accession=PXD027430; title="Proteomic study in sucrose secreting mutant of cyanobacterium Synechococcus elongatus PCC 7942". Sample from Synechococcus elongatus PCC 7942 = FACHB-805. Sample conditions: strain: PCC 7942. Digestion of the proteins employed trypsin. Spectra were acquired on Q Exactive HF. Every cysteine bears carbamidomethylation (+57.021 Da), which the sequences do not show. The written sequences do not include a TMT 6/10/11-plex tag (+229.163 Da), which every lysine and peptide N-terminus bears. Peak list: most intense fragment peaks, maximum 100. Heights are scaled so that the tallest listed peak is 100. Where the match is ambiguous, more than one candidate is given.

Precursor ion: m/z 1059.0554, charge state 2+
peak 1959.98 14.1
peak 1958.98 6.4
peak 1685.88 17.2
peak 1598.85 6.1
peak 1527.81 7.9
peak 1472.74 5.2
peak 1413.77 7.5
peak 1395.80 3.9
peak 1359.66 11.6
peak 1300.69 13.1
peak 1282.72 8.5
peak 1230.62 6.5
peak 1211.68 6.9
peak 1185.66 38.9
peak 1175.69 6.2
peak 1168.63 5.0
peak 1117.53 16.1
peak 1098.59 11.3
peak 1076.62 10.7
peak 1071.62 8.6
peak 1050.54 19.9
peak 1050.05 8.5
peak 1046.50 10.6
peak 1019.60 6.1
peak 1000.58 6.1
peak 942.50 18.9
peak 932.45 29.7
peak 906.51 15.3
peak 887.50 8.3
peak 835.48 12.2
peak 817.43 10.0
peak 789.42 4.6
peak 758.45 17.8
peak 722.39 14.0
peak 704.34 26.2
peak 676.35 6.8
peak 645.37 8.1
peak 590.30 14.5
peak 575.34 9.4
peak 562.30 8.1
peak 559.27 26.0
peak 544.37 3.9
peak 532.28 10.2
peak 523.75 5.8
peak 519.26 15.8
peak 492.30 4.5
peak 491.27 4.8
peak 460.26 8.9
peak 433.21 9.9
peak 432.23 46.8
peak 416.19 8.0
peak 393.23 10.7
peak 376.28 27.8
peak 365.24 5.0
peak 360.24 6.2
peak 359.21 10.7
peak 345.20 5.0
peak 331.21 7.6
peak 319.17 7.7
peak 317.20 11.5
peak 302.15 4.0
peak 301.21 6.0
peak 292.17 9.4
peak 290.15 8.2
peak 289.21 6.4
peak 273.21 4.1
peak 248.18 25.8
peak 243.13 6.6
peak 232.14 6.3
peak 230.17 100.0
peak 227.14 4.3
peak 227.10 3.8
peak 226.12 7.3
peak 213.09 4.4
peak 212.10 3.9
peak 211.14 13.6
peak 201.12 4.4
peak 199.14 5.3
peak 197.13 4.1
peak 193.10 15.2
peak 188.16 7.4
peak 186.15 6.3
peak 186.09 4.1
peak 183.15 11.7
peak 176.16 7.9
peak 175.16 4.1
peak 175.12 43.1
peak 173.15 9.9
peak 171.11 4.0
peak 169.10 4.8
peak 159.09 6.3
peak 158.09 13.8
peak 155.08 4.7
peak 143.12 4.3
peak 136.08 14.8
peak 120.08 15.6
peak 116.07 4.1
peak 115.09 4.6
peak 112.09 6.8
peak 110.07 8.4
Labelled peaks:
175.12 y1
232.14 y2
319.17 y3
433.21 y4
532.28 y5
645.37 y6
758.45 y7
887.50 y8
1000.58 y9
1071.62 y10
1185.66 y11
1300.69 y12
1413.77 y13
1527.81 y14
1598.85 y15
1685.88 y16
317.20 b1
432.23 b2
519.26 b3
590.30 b4
704.34 b5
817.43 b6
932.45 b7
1046.50 b8
1117.53 b9
1230.62 b10
1359.66 b11
1472.74 b12
158.09 y1-NH3
302.15 y3-NH3
416.19 y4-NH3
1168.63 y11-NH3
289.21 a1
491.27 a3
562.30 a4
676.35 a5
1050.05 parent-H2O++
1050.54 parent-NH3++
186.09 AN internal
243.13 LE internal
112.09 imm(R-NH3)
230.17 tag ion
Proposed sequence: SDSANLDNALELLVNSGR [99%]
Chemical formula: C85[13C]4H150N25[15N]O33 | Intensity explained: 55% | Bonds covered: 17 of 17 | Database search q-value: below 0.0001